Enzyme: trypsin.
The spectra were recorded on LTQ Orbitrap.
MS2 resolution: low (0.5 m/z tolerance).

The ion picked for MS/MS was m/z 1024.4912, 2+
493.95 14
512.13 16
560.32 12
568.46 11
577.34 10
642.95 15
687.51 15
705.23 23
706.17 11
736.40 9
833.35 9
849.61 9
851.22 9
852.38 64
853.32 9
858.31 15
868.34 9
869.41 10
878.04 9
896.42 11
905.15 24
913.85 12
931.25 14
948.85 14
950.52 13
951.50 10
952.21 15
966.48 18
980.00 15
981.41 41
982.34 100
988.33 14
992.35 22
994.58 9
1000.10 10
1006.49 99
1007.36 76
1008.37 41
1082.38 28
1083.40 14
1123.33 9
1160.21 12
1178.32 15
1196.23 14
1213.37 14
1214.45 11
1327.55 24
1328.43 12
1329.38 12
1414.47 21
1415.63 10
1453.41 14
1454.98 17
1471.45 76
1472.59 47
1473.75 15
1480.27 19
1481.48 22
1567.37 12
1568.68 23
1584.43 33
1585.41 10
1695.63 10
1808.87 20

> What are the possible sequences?
FGQMLGSNMTEFHSQISK(+6)
Match confidence: very strong, 99%

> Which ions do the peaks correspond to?
705.23 → y6
852.38 → y7
981.41 → y8
1082.38 → y9
1213.37 → y10
1327.55 → y11
1414.47 → y12
1471.45 → y13
736.40 → y13^2
1584.43 → y14
858.31 → y15^2
577.34 → b5
1196.23 → b11
1567.37 → b14
1695.63 → b15
1178.32 → b11-18
706.17 → y6 M+1
853.32 → y7 M+1
1083.40 → y9 M+1
1214.45 → y10 M+1
1328.43 → y11 M+1
1415.63 → y12 M+1
1472.59 → y13 M+1
1585.41 → y14 M+1

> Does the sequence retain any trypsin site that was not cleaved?
No missed cleavages.

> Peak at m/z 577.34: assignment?
m/z 577.34 represents b5, namely the first 5 residues (FGQML), charge 1+.